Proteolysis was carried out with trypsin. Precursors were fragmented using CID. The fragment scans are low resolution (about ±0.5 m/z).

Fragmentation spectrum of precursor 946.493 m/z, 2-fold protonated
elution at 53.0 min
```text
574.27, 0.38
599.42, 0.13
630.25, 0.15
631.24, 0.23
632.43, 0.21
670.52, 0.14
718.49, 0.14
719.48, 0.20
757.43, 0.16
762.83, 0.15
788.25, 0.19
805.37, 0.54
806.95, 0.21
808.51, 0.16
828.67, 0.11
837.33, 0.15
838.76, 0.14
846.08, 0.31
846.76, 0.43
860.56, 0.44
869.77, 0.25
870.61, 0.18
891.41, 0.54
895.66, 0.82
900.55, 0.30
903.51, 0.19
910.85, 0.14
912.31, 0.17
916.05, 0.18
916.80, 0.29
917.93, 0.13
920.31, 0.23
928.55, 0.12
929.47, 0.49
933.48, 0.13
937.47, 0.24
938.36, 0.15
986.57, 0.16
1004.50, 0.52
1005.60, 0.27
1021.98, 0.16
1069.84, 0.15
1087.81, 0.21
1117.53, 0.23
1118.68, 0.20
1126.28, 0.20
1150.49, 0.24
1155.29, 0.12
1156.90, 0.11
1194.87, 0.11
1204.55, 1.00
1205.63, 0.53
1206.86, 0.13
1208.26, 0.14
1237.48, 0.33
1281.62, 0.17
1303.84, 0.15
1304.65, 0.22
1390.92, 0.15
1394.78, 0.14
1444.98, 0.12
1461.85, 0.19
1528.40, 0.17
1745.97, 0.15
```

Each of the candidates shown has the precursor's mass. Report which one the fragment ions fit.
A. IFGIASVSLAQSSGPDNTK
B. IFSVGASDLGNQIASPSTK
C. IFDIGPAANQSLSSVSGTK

Option A: IFGIASVSLAQSSGPDNTK.

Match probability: 99%
Explained peaks: 1204.55 (y12); 805.37 (y8); 1205.63 (y12 13C); 1004.50 (y10); 574.27 (y5); 1005.60 (y10 13C); 937.47 (prec-H2O++); 631.24 (y6); 1117.53 (y11); 1118.68 (y11 13C); 1461.85 (y15); 757.43 (b8-H2O); 1745.97 (b18); 933.48 (y9)